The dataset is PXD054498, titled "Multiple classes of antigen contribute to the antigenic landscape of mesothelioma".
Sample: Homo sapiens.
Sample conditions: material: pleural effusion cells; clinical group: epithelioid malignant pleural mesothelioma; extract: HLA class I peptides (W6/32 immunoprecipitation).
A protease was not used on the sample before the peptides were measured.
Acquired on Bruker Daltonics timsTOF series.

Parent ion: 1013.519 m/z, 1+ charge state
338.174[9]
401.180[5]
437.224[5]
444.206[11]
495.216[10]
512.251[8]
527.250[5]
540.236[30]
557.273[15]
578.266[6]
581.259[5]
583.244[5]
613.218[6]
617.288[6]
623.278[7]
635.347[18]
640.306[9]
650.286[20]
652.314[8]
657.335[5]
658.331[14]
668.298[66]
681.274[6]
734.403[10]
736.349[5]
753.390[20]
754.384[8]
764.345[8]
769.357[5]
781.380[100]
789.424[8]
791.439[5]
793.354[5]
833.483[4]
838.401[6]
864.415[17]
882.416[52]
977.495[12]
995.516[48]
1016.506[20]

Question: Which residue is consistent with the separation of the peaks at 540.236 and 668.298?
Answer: It works out to 128.062, which fits glutamine (Q) (residue mass 128.059).

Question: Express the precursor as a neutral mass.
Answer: (m/z − 1.00728) × 1 = 1012.512 Da.

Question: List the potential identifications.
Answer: SHLSDQLTL
Assignment confidence: 99%

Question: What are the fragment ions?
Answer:
b3 338.174
internal-LSDQ 444.206
b5 540.236
a6 640.306
b6-H2O 650.286
y6-H2O 658.331
b6 668.298
a7 753.390
a7 iso1 754.384
b7-NH3 764.345
b7 781.380
y7 789.424
b8-H2O 864.415
b8 882.416
prec-H2O 995.516

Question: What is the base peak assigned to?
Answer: The ion b7 gives the peak at m/z 781.380; it corresponds to the first 7 residues (SHLSDQL), charge 1+.

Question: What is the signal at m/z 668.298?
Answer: mz=668.298; ion=b6; description=the first 6 residues (SHLSDQ), charge 1+